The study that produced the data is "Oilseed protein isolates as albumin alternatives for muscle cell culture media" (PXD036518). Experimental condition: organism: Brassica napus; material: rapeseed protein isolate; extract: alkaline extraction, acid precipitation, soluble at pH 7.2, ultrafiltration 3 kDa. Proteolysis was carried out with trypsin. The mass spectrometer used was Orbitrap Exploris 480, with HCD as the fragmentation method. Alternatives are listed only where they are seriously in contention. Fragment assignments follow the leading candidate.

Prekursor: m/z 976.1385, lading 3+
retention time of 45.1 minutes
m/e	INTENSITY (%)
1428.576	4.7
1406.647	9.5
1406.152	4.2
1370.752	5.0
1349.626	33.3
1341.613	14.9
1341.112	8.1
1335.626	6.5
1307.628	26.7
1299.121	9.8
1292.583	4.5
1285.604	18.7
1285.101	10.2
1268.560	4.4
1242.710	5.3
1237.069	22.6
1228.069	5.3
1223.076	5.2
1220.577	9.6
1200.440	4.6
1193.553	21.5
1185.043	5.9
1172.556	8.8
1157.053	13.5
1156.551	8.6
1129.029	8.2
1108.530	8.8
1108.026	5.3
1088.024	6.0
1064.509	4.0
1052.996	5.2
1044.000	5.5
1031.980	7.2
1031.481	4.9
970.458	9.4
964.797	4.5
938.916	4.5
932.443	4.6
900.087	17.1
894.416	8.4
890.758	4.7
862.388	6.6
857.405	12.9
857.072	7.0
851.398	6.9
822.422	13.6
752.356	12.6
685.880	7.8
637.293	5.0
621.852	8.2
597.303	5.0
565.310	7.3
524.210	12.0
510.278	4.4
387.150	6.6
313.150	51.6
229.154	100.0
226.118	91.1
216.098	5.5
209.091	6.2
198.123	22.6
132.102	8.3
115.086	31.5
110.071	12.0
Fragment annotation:
ion	m/z
y1 +L	132.102
y2 +P	229.154
y6	752.356
y9 +NEL	1108.530
y10 +C(cam)	1268.560
y11 +C(cam)	1428.576
y17^2	1052.996
y21^2	1307.628
b2 +PQ	226.118
b3 +S	313.150
b7	822.422
b10^2 +PPL	565.310
b11^2 +L	621.852
b12 +Q	1370.752
b12^2	685.880
b17^2	1031.481
b18^2 +L	1088.024
b19^2 +H	1156.551
b20^2 +Q	1220.577
b21^2 +E	1285.101
b22^2 +E	1349.626
y21-NH3^2	1299.121
y23-NH3^2	1406.647
b2-NH3	209.091
b22-NH3^2	1341.112
a2	198.123
precursor-NH3^3	970.458
QS internal	216.098
QEE internal	387.150
PQQR internal	510.278
HQEE internal	524.210
immonium H	110.071
b17^2 iso1	1031.980
b19^2 iso1	1157.053
b21^2 iso1	1285.604
b22-NH3^2 iso1	1341.613
Match: PQSPQQRPPLLQQC(cam)C(cam)NELHQEEPL
Conf.: almost certain
Formula: C123H196N38O41S2; Monoisotopic mass: 2925.3862 Da; Intensity explained: 71%; Order not fixed by the main ion series: P1-Q2, P4-R7, P8-L10, N16-E17